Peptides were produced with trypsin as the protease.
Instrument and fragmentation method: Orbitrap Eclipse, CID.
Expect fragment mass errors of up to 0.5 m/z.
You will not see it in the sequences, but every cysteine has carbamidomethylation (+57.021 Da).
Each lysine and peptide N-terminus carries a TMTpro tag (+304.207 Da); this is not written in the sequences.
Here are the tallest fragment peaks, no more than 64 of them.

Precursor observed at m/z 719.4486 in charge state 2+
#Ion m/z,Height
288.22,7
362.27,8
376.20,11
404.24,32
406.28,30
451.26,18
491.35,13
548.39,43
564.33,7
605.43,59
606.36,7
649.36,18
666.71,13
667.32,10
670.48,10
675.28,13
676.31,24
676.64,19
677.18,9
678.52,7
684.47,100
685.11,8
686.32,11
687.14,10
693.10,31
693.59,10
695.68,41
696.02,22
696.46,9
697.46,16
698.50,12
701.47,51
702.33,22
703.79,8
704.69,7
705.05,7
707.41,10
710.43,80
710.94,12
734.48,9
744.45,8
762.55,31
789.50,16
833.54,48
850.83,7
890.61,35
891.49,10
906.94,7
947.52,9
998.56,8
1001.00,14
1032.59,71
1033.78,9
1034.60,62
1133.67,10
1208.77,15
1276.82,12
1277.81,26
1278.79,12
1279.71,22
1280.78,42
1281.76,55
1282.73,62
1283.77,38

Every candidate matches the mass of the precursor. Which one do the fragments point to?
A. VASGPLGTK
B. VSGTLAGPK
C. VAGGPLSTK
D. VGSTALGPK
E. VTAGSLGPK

Candidate B: VSGTLAGPK. How many b and y ions match? 3 for A, 13 for B, 5 for C, 9 for D and 7 for E.

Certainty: 0.99
Fragment matches: 376.20 is a1, 404.24 is b1, 451.26 is y1, 491.35 is b2, 548.39 is y2 or b3, 605.43 is y3, 606.36 is y3 isotope, 649.36 is b4, 710.43 is parent-H2O++, 734.48 is a5, 744.45 is b5-H2O, 762.55 is b5, 789.50 is y5, 833.54 is b6, 890.61 is y6, 891.49 is y6 isotope, 947.52 is y7, 1034.60 is y8